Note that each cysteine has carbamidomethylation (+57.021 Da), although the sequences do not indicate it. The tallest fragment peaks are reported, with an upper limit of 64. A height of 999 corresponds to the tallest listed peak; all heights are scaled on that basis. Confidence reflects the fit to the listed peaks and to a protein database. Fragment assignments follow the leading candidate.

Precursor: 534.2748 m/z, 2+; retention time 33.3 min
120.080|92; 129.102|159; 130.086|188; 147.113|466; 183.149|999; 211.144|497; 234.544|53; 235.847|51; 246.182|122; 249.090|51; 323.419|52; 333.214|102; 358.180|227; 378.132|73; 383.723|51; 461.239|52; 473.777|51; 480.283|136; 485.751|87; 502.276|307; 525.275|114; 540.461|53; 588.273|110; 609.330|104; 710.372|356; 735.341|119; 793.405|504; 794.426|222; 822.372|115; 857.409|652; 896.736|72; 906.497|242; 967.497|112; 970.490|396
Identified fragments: 147.113 (y1 +K), 246.182 (y2 +V), 333.214 (y3 +S), 480.283 (y4 +F), 609.330 (y5 +E), 710.372 (y6 +T), 857.409 (y7 +M[Oxidation]), 970.490 (y8 +L), 485.751 (y8^2), 211.144 (b2 +PL), 358.180 (b3 +M[Oxidation]), 588.273 (b5 +TE), 735.341 (b6 +F), 822.372 (b7 +S), 129.102 (y1-H2O), 130.086 (y1-NH3), 793.405 (y7-CH4SO), 906.497 (y8-CH4SO), 183.149 (a2), 502.276 (precursor-CH4SO^2), 525.275 (precursor-H2O^2), 249.090 (M[Oxidation]T internal), 378.132 (M[Oxidation]TE internal), 120.080 (imm. F)
Peptide matches:
1. PLM[Oxidation]TEFSVK (0.99)
Formula: C48H78N10O15S
Monoisotopic mass: 1066.5369 Da
Precursor error: -1.7 ppm
Explained intensity: 89%
Backbone bonds with an ion: 8 of 8
Order not fixed by the main ion series: none

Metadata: Sample origin: Homo sapiens. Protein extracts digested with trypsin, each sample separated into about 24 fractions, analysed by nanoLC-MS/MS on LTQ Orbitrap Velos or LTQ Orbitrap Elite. The sample was digested using trypsin. Fragmented by HCD.